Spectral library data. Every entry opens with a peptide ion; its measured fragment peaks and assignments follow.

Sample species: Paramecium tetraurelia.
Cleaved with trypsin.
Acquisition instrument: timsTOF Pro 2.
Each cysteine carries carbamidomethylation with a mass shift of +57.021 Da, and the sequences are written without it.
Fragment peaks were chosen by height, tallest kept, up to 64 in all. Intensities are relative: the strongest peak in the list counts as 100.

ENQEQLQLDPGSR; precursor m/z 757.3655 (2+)
[
113.656 / 2
118.989 / 2
119.264 / 2
180.076 / 3
204.786 / 2
214.584 / 3
221.083 / 3
226.081 / 5 b2-H2O
299.061 / 4
354.140 / 11 b3-H2O
372.148 / 4 b3
406.985 / 3
416.223 / 100 y4
483.172 / 3 b4-H2O
531.248 / 6 y5
553.299 / 3
644.330 / 6 y6
772.396 / 20 y7
826.421 / 4
885.476 / 13 y8
1069.429 / 4
1142.567 / 9 y10
1385.980 / 5
]
Certainty: confident, 99%

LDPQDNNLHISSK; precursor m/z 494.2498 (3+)
[
110.071 / 33 imm(H)
115.086 / 19
127.446 / 5
129.102 / 29 y1-H2O
130.086 / 8 y1-NH3
136.076 / 6
147.112 / 29 y1
157.133 / 7
163.482 / 5
178.893 / 5
181.380 / 6
183.112 / 40
198.123 / 7 int. PQ-CO
201.123 / 57 a2
223.156 / 6 int. LH-CO
226.118 / 28 int. PQ
227.232 / 5
229.117 / 44 b2
233.131 / 5
234.144 / 21 y2
251.149 / 6 int. LH
286.163 / 10 y5 2+
300.829 / 5
321.175 / 60 y3
341.144 / 7 int. DPQ
387.779 / 5
410.190 / 7
434.259 / 35 y4
514.253 / 7 y9 2+
535.757 / 7
569.227 / 13 int. PQDNN
569.778 / 22 y10-NH3 2+
571.314 / 41 y5
578.282 / 8 y10 2+
617.815 / 8 y11-H2O 2+
682.307 / 10 int. PQDNNL
778.858 / 9
783.364 / 7
791.376 / 8
819.365 / 8
1027.504 / 16 y9
1146.994 / 10
1252.620 / 100 y11
1418.864 / 10
]
Certainty: confident, 99%

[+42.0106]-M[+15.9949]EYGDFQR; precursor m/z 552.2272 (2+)
[
84.045 / 8 imm(E-H2O)
84.081 / 23
86.097 / 100
96.058 / 7
98.060 / 15
120.081 / 39 imm(F)
121.307 / 6
129.102 / 29
130.086 / 8
136.075 / 28 imm(Y)
147.113 / 10
164.850 / 6
185.165 / 47
190.052 / 49 b1
200.138 / 8
201.122 / 8
204.134 / 17
213.159 / 7
233.165 / 8
248.111 / 8
381.212 / 11
427.500 / 10
450.246 / 10 y3
454.818 / 31
472.829 / 48
622.290 / 24 y5
785.363 / 14 y6
892.412 / 12
903.403 / 15
914.383 / 18 y7
941.457 / 14
]
Certainty: confident, 99%